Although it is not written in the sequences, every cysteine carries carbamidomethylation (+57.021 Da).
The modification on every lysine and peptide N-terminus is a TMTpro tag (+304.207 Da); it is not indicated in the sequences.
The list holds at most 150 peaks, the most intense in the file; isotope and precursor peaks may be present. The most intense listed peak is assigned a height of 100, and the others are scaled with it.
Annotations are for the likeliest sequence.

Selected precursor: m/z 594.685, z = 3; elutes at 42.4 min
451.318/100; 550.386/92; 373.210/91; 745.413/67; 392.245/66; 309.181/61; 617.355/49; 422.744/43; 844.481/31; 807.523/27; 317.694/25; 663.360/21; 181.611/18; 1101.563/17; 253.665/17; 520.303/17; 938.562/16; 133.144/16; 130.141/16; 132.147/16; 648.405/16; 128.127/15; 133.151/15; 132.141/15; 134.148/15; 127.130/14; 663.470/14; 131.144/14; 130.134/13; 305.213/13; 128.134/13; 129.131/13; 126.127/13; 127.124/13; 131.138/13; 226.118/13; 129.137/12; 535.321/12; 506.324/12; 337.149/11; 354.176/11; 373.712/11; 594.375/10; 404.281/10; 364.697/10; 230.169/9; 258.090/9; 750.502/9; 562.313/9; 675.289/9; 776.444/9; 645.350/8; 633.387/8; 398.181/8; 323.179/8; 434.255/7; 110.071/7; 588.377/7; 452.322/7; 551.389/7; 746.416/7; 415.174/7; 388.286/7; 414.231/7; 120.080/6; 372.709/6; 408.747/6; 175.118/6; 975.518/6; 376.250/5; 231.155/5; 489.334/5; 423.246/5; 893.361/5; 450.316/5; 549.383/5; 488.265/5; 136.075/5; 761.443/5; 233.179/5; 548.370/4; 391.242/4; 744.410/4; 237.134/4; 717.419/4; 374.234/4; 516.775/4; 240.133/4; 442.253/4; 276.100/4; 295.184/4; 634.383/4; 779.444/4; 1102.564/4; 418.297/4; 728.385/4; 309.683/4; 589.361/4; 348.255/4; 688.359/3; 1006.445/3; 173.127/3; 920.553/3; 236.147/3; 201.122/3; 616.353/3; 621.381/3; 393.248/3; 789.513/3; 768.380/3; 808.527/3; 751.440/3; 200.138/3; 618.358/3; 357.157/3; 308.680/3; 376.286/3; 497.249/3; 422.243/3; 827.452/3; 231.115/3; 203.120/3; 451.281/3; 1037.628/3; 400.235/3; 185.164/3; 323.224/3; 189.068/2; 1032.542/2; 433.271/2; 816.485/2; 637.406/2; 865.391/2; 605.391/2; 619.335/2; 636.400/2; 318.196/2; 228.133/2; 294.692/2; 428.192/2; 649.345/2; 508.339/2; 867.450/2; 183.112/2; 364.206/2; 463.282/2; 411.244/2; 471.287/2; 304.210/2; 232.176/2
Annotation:
451.32  y1 +K
550.39  y2 +V
663.47  y3 +L
750.50  y4 +S
807.52  y5 +G
938.56  y6 +M
1037.63  y7 +V
392.25  b1 +S
617.36  b3 +PQ
745.41  b4 +Q
844.48  b5 +V
975.52  b6 +M
1032.54  b7 +G
789.51  y5-H2O
920.55  y6-H2O
471.29  b2-H2O
728.39  b4-NH3
827.45  b5-NH3
1101.56  b8-H2O
589.36  a3
717.42  a4
816.49  a5
173.13  int SL-CO
183.11  int SL-H2O
189.07  int MG
200.14  int QV-CO
201.12  int SL
203.12  int VM-CO
226.12  int PQ
228.13  int QV
231.12  int VM
258.09  int MGS-H2O
276.10  int MGS
354.18  int PQQ
305.21  cleaved tag
126.13  reporter
127.12  reporter
127.13  reporter
128.13  reporter
128.13  reporter
129.13  reporter
129.14  reporter
130.13  reporter
130.14  reporter
131.14  reporter
131.14  reporter
132.14  reporter
132.15  reporter
133.14  reporter
133.15  reporter
134.15  reporter
393.25  b1 isotope
452.32  y1 isotope
551.39  y2 isotope
618.36  b3 isotope
746.42  b4 isotope
808.53  y5 isotope
1102.56  b8-H2O isotope
Sequence: SPQQVMGSLVK (high)
Chemical formula: C66[13C]14H138N16[15N]4O22S | Matched intensity: 55% | Bond coverage: 9 of 10 | Residues whose order the peaks leave open: P2-Q3

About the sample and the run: Sample species: Homo sapiens. The study asks why Merkel cell carcinoma cells are sensitive to PRMT5 inhibition. Cells were treated with a PRMT5 inhibitor for 4, 8 or 12 days and profiled by multiplexed TMT proteomics, alongside CRISPR screening and transcriptome analysis of detained intron splicing. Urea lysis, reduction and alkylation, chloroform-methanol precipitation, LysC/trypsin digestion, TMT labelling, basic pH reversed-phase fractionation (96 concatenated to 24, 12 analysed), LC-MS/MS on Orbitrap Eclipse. The sample: material: Merkel cell carcinoma cells. The protease used was trypsin. Spectra were recorded on Orbitrap Eclipse using HCD fragmentation.